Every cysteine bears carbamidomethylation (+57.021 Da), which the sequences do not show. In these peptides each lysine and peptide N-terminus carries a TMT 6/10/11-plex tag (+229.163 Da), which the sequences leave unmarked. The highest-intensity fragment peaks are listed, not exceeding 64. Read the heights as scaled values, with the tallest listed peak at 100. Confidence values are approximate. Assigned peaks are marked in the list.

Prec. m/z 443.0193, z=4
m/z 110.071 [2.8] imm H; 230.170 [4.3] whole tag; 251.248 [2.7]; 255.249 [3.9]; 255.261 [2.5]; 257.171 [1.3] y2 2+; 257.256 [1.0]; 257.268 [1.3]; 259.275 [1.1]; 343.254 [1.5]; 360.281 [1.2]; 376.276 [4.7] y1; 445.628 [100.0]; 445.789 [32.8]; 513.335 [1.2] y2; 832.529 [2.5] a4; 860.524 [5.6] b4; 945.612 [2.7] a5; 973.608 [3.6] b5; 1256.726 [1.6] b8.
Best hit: DASKLPADHK - 90%
Elemental formula: C70[13C]12H136N17[15N]3O22; Precursor mass error: +1.7 ppm; Bonds covered: 4 of 9; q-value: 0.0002; Protein: Biliverdin reductase B (A0A3Q2E5V0); Position in protein: 38-47; Species: Cyprinodon variegatus; Order not fixed by the main ion series: D1-K4, P6-D8

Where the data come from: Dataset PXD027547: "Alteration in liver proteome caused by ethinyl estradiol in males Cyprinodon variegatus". Sample source (organism): Cyprinodon variegatus. Sample conditions: run type: fraction series; material: liver; sex: male; TMT mix: 5 ethinyl estradiol 100 ng/L pools and 5 solvent control (DMSO) pools; time: 7 days exposure. Digestion protease: trypsin. Spectra from LTQ Orbitrap Elite.